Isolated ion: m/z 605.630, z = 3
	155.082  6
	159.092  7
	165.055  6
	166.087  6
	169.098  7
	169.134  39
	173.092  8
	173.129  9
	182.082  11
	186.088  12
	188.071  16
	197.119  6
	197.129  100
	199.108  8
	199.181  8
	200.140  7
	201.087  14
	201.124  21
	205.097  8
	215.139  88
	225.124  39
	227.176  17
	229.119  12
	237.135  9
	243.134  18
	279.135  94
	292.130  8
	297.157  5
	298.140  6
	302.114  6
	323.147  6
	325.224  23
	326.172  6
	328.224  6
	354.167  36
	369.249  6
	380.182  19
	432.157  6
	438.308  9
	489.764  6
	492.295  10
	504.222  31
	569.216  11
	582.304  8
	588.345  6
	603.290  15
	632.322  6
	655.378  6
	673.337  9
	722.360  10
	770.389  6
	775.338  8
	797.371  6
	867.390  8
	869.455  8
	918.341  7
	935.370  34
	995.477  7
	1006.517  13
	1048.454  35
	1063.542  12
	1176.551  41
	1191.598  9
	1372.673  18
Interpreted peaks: {"182.082": "y1 +Y", "504.222": "y4 +HGQ", "603.290": "y5 +V", "775.338": "y7 +GD", "935.370": "y8 +C[Carbamidomethyl]", "1048.454": "y9 +I", "1176.551": "y10 +K", "1372.673": "y12 +PV", "722.360": "y13++ +A", "243.134": "b2 +EL", "292.130": "y2-H2O", "918.341": "y8-NH3", "225.124": "b2-H2O", "354.167": "b3-H2O", "215.139": "a2", "298.140": "EAP internal", "323.147": "HGQ internal", "325.224": "PVK internal", "432.157": "C[Carbamidomethyl]GDV internal", "438.308": "PVKI internal"}
Putative IDs:
#1 ELEAPVKIC[Carbamidomethyl]GDVHGQY - firm
Mods: carbamidomethylation on C9
Calculated mass: 1813.8669 Da
Backbone bonds with an ion: 10 of 15
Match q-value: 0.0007
Taxon: Caenorhabditis elegans
Observed mass: 1813.868 Da
Order not fixed by the main ion series: E1-L2, P5-V6, G10-D11, H13-Q15

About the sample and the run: Sample source (organism): Caenorhabditis elegans. Sample details: strain: syp-4::ha(ie29); gfp::cosa-1(meIs8); genotype: HA-tagged SYP-4, GFP-tagged COSA-1; material: meiotic nuclei from germline; time: young adult (48 hours after L1); medium: peptone-enriched nematode growth medium with E. coli OP50; treatment: bait: anti-HA antibody (SYP-4::HA); extract: anti-HA immunoprecipitation, in-gel digestion. The proteins were cleaved with chymotrypsin.